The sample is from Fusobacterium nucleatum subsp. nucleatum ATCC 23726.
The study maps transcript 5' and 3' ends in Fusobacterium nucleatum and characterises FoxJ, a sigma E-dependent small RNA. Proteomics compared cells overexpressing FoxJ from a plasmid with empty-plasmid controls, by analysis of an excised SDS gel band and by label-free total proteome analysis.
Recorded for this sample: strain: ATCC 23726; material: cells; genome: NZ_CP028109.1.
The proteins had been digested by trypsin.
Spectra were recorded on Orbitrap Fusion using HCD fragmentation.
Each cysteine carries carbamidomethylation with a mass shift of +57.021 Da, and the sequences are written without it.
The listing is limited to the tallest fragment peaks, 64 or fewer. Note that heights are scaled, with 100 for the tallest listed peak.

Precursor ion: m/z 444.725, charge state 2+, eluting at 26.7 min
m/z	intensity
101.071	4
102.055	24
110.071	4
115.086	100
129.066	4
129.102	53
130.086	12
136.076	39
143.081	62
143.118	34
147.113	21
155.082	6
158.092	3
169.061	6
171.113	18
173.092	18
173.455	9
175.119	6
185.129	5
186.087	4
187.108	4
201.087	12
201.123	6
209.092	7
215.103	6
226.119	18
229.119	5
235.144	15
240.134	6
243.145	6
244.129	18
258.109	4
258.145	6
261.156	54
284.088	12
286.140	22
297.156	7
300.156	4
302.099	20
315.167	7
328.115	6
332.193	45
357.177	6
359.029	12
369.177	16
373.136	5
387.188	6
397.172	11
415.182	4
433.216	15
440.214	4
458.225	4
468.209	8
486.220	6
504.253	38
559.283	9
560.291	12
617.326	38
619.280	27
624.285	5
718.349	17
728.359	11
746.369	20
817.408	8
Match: AAEGDLANK, firm
Modified residues: none; Formula: C36H61N11O15; Matched intensity: 55%; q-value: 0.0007; Source protein: Autotransporter domain-containing protein (HMPREF0397_1624, D5REI9); Location: 248-256; Organism: Fusobacterium nucleatum
Ions assigned:
101.071	4	n/a
102.055	24	immonium E
110.071	4	n/a
115.086	100	a2
129.066	4	n/a
129.102	53	y1-H2O
130.086	12	y1-NH3
136.076	39	n/a
143.081	62	b2
143.118	34	n/a
147.113	21	y1
155.082	6	n/a
158.092	3	n/a
169.061	6	n/a
171.113	18	n/a
173.092	18	n/a
173.455	9	n/a
175.119	6	n/a
185.129	5	n/a
186.087	4	n/a
187.108	4	n/a
201.087	12	n/a
201.123	6	n/a
209.092	7	n/a
215.103	6	n/a
226.119	18	n/a
229.119	5	n/a
235.144	15	n/a
240.134	6	n/a
243.145	6	y2-H2O
244.129	18	a3
258.109	4	AEG internal
258.145	6	n/a
261.156	54	y2
284.088	12	EGD-H2O internal
286.140	22	GDL internal
297.156	7	n/a
300.156	4	DLA internal
302.099	20	EGD internal
315.167	7	y3-NH3
328.115	6	n/a
332.193	45	y3
357.177	6	GDLA internal
359.029	12	n/a
369.177	16	n/a
373.136	5	AEGD internal
387.188	6	n/a
397.172	11	n/a
415.182	4	EGDL internal
433.216	15	n/a
440.214	4	n/a
458.225	4	n/a
468.209	8	n/a
486.220	6	n/a
504.253	38	n/a
559.283	9	n/a
560.291	12	n/a
617.326	38	y6
619.280	27	n/a
624.285	5	n/a
718.349	17	n/a
728.359	11	y7-H2O
746.369	20	y7
817.408	8	y8
Likely co-fragmented peptide: AVVDAGGSGR [z=2] - 171.113 -> b2, 175.119 -> y1, 433.216 -> y5, 504.253 -> y6, 619.280 -> y7, 718.349 -> y8